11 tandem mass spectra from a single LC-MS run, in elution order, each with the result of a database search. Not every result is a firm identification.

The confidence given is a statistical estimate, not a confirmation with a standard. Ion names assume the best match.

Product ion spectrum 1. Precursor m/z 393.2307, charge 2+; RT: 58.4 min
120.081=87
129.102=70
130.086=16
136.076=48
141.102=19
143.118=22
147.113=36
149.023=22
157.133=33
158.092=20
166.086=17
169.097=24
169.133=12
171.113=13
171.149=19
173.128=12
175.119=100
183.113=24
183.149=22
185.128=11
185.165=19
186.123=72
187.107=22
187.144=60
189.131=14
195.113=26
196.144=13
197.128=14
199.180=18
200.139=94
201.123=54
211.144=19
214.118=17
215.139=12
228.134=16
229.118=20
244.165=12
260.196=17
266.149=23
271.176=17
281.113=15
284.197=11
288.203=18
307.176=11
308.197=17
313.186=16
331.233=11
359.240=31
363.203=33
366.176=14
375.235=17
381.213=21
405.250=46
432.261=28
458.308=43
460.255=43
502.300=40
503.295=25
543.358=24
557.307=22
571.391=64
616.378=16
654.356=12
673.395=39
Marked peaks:
y2	187.107
y4	381.213
b2	211.144
b3	308.197
b4	405.250
b5	502.300
y2-H2O	169.097
y3-H2O	266.149
y4-H2O	363.203
a2	183.149
Putative peptide: IPPPPPAP
Conf.: 75%
Alternatives: other (confidence 25%)

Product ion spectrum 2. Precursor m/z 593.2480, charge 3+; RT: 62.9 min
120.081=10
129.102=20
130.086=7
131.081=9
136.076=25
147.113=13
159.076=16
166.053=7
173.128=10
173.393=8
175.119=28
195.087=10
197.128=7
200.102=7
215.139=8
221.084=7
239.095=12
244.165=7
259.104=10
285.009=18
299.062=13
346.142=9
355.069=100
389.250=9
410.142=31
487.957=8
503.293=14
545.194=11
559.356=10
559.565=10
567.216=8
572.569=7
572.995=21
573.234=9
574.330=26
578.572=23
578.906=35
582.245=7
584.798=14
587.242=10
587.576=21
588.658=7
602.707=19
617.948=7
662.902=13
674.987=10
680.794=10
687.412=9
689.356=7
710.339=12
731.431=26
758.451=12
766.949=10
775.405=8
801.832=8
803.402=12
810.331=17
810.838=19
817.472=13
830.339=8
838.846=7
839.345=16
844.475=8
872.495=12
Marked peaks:
y1	175.119
y4	503.293
y5	574.330
y6	689.356
y7	803.402
y11++	680.794
y14++	810.331
y15++	838.846
y15+++	559.565
b2	159.076
y15-NH3++	830.339
a2	131.081
p-H2O+++	587.242
p-NH3+++	587.576
immonium Y	136.076
y14++ isotope	810.838
Putative peptide: TGSGDIENYNDATQVR with a calcium ion in place of two protons (+37.947 Da) (unlocalised)
Conf.: 90%

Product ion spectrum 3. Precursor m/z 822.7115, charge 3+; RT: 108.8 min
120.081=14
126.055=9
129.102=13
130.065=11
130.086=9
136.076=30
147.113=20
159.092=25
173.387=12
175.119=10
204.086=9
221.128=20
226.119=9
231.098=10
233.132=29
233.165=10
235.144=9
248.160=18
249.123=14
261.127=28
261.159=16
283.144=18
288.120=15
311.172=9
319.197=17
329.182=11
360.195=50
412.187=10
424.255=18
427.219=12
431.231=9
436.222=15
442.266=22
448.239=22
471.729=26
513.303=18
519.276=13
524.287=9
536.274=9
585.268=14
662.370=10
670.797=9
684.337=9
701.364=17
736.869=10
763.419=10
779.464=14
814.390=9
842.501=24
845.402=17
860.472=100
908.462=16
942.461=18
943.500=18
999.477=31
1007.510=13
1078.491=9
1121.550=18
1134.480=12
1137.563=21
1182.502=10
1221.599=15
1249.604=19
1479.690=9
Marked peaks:
y1	147.113
y2	248.160
y5	519.276
y8	845.402
y9	942.461
y9++	471.729
y10	999.477
y20++	1078.491
b10	1182.502
y1-H2O	129.102
y1-NH3	130.086
a2	283.144
a3	412.187
immonium F	120.081
immonium Y	136.076
immonium W	159.092
Putative peptide: YFENGKDVNDWVGPPNDN[Deamidated]GVTK
Conf.: 85%
Alternatives: other (confidence 15%)

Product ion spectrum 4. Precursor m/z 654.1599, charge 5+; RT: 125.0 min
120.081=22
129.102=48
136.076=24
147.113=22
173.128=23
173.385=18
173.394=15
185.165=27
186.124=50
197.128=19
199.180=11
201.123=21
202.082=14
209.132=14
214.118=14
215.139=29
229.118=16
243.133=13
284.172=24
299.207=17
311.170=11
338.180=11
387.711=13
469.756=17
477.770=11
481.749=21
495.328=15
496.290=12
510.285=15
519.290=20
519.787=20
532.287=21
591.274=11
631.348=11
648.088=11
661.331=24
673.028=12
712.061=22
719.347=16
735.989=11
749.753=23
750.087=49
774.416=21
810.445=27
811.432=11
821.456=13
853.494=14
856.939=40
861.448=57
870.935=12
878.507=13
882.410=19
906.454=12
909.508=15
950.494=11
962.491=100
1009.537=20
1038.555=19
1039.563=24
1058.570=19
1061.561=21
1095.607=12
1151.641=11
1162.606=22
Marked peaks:
y1	147.113
y2	284.172
y4	532.287
y5	661.331
y6	774.416
y6++	387.711
y7	861.448
y8	962.491
y8++	481.749
y9	1061.561
y10	1162.606
b10	1009.537
y1-H2O	129.102
immonium F	120.081
Putative peptide: GQLAVNTPVEIVGIRPTQQTTVTSIETFHK via the M+2 peak
Conf.: 90%

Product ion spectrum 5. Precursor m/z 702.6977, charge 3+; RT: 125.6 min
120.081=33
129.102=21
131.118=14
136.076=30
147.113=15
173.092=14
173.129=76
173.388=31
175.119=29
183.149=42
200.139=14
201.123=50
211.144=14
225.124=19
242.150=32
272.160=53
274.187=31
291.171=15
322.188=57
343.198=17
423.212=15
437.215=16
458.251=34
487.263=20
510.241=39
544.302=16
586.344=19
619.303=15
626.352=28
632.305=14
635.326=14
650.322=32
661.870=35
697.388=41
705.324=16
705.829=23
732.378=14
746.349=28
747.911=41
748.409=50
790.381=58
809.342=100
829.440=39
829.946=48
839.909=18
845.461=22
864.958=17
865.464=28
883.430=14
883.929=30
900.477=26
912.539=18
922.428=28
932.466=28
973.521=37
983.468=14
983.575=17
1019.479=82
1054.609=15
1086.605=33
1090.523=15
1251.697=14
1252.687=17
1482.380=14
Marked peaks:
y1	175.119
y2	322.188
y3	437.215
y7	809.342
y8	922.428
y9	1019.479
y9++	510.241
y17++	932.466
b2	242.150
b6	635.326
b7	732.378
b8	845.461
b9	973.521
b9++	487.263
b10	1086.605
b2-NH3	225.124
immonium F	120.081
Putative peptide: LQANAHPIQLPIGAEDDFR via the M+1 peak
Conf.: 99%

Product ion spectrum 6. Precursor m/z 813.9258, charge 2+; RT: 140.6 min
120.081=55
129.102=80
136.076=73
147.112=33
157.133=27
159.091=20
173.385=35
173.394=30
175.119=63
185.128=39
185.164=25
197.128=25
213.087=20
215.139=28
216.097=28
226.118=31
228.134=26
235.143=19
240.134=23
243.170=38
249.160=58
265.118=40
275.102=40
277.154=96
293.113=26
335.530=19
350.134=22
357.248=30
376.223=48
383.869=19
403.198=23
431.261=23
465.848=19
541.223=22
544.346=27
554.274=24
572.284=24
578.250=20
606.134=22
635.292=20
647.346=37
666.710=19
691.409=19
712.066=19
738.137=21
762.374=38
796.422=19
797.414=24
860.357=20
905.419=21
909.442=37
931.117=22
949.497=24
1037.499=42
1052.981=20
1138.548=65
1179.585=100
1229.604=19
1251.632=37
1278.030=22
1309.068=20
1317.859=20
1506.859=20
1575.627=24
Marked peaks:
y1	175.119
y6	647.346
y7	762.374
y8	909.442
y9	1037.499
y10	1138.548
y11	1251.632
b2	277.154
b3	376.223
a2	249.160
FN[Deamidated]S internal	350.134
immonium F	120.081
immonium Y	136.076
Putative peptide: IYVLTQFN[Deamidated]SASLNR
Conf.: 98%

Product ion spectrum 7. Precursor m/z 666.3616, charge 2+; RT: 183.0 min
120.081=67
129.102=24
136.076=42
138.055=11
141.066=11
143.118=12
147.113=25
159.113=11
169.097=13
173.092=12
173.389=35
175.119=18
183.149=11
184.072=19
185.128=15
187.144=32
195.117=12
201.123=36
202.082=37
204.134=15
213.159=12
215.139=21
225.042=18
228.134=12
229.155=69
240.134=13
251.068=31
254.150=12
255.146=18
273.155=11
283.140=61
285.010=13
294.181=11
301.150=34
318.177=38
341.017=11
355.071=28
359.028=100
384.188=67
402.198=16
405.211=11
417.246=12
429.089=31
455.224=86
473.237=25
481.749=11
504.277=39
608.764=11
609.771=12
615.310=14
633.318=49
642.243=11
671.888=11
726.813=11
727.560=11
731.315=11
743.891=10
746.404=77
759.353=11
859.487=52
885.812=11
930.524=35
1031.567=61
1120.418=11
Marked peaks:
y1	147.113
y2	204.134
y3	318.177
y4	417.246
y5	504.277
y6	633.318
y7	746.404
y8	859.487
y9	930.524
y10	1031.567
b2	202.082
b3	301.150
b4	402.198
b5	473.237
y1-H2O	129.102
y6-H2O	615.310
b2-H2O	184.072
b3-H2O	283.140
b4-H2O	384.188
b5-H2O	455.224
a3	273.155
TA internal	173.092
AL internal	185.128
VT internal	201.123
Putative peptide: [Carbamyl]-ASVTALIESVNGK
Conf.: 90%

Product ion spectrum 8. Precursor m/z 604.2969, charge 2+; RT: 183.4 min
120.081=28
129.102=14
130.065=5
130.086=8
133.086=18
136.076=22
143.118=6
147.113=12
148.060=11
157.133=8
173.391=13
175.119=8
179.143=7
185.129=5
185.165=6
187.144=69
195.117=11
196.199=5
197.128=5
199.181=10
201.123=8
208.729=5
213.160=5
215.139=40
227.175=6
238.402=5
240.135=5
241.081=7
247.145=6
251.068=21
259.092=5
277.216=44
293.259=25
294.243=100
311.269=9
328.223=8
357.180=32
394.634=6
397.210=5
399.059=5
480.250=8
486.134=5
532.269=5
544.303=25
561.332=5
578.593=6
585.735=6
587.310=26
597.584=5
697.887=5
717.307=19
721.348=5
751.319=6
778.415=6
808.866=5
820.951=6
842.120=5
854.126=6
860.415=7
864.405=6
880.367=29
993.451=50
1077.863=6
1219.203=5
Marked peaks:
y1	148.060
y6	717.307
y7	880.367
y8	993.451
b2	215.139
b3	328.223
b7	860.415
b2-H2O	197.128
a2	187.144
immonium F	120.081
immonium Y	136.076
Putative peptide: TLLYFAEISE with a sodium ion in place of a proton (+21.982 Da) (unlocalised)
Conf.: 90%

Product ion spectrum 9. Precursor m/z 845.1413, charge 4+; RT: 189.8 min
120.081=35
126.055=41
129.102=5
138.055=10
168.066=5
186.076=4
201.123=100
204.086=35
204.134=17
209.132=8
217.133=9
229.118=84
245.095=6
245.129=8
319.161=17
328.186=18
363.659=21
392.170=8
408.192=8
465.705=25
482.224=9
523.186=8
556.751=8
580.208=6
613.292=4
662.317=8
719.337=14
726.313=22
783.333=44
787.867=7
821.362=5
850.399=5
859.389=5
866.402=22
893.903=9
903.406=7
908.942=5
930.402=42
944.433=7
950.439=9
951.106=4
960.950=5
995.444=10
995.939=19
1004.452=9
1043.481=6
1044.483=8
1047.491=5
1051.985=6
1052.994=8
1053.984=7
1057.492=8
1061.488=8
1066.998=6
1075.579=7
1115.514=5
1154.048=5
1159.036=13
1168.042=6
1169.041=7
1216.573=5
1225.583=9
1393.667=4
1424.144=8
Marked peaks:
y2	204.134
y3	319.161
y4	482.224
y6	726.313
y6++	363.659
y7	783.333
y7++	392.170
y8	930.402
y8++	465.705
y9	1043.481
y19++	1115.514
b2	229.118
b3	328.186
b19++	1168.042
y1-H2O	129.102
y6-CH4SO	662.317
y7-CH4SO	719.337
y8-CH4SO	866.402
b19-H2O++	1159.036
a2	201.123
PF-CO internal	217.133
PM[Oxidation] internal	245.095
PF internal	245.129
PFY internal	408.192
PM[Oxidation]YD internal	523.186
PM[Oxidation]YDG internal	580.208
PFYFEH internal	821.362
immonium F	120.081
Putative peptide: DIVPFYFEHGPHIFN[HexNAc]SSGSIFGPM[Oxidation]YDGK
Conf.: 20%
Alternatives: DIVPFYFEHGPHIFNSSGS[HexNAc]IFGPM[Oxidation]YDGK (confidence 5%); DIVPFYFEHGPHIFNS[HexNAc]SGSIFGPM[Oxidation]YDGK (confidence 5%); DIVPFYFEHGPHIFNSS[HexNAc]GSIFGPM[Oxidation]YDGK (confidence 5%); other (confidence 65%)
These differ only in where the modification sits.

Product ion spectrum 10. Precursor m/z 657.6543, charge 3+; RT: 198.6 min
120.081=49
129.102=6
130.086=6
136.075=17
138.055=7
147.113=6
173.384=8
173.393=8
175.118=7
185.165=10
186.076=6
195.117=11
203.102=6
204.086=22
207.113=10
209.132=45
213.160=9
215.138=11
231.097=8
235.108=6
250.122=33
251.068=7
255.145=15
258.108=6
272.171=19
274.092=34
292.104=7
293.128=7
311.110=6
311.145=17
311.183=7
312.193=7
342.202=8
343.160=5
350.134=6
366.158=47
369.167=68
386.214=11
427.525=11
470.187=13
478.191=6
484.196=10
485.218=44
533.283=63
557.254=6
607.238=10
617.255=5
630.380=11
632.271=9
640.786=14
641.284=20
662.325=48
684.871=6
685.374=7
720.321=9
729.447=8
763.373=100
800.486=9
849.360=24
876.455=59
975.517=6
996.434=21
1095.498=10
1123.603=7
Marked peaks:
y1	175.118
y2	272.171
y3	386.214
y4	533.283
y6	763.373
y7	876.455
y8	975.517
b3	350.134
b4	478.191
b5	607.238
b6	720.321
b7	849.360
b8	996.434
b9	1095.498
y2-NH3	255.145
immonium F	120.081
immonium Y	136.075
Putative peptide: YEGQEIEFVISE[Methyl]FNPR
Conf.: 35%
Alternatives: other (confidence 65%)

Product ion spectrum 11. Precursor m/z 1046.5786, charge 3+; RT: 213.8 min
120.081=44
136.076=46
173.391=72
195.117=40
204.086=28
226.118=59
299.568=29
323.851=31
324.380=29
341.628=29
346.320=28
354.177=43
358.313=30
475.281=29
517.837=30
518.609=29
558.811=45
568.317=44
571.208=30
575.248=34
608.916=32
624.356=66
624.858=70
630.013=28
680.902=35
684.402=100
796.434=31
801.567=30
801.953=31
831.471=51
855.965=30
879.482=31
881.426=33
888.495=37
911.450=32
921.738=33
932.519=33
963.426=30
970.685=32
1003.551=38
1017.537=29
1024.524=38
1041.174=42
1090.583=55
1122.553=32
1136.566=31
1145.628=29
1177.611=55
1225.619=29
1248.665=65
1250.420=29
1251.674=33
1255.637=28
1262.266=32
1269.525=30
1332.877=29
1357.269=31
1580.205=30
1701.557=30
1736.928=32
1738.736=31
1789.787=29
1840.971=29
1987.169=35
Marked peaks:
y6	684.402
y7	831.471
y8	932.519
y9	1003.551
y10	1090.583
y11	1177.611
y12	1248.665
b13++	624.356
b14++	680.902
b12-H2O++	558.811
b20-NH3++	879.482
PGA internal	226.118
immonium F	120.081
b13++ isotope	624.858
Putative peptide: RPGADVGPVATLLIGSAAGAIASSATFPLEVAR via the M+2 peak
Conf.: 90%

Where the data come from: Label-free metaproteomics of stool microbes from healthy volunteers and ulcerative colitis patients, run in parallel with 16S rRNA sequencing, to find proteins differing between the groups. A subset of samples was also enriched with a biotinylated fluorophosphonate probe to profile active serine hydrolases. Recorded for this sample: organism: human gut microbiota; material: fecal microbes (stool). Proteins were cut into peptides with trypsin. Peptides were fragmented with HCD and the spectra were recorded on Orbitrap Fusion.